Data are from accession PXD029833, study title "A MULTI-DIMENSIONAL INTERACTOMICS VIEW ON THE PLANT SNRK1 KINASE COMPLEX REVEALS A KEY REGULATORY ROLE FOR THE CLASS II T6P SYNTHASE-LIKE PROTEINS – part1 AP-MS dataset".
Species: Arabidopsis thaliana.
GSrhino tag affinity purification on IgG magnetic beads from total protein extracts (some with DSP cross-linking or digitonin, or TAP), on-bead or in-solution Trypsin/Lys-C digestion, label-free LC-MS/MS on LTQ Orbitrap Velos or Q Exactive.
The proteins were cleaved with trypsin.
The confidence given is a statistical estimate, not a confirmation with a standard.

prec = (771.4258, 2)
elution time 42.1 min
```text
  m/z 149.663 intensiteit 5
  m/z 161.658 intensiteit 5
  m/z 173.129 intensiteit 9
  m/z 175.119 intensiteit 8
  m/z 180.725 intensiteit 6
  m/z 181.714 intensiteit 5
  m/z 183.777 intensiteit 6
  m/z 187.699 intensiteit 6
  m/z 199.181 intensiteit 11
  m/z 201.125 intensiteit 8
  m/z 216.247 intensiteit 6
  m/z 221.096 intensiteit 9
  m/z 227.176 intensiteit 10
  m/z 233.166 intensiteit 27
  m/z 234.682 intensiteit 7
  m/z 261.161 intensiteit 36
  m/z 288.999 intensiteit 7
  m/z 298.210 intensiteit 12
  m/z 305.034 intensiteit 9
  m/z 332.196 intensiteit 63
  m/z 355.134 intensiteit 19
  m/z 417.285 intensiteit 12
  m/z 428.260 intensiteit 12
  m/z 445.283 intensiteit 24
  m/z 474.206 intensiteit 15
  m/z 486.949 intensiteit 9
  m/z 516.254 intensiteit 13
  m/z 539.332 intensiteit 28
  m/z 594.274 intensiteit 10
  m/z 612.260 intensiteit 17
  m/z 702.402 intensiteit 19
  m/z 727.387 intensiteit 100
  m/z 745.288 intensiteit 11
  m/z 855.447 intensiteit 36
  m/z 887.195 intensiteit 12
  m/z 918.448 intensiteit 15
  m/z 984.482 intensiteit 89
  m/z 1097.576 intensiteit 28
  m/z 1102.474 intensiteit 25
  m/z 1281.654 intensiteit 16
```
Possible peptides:
1. LFALIEQPVNNQR (99%)
PTMs: none | Formula: C69H112N20O20 | Calculated monoisotopic mass: 1540.8362 Da | Mass error: +0.6 ppm | Matched intensity: 58% | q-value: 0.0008
Annotation:
  727.387 y6
  984.482 y8
  332.196 b3
  855.447 y7
  261.161 b2
  1097.576 y9
  233.166 a2
  445.283 b4
  417.285 a4
  199.181 LI-28 internal
  227.176 LI internal
  175.119 y1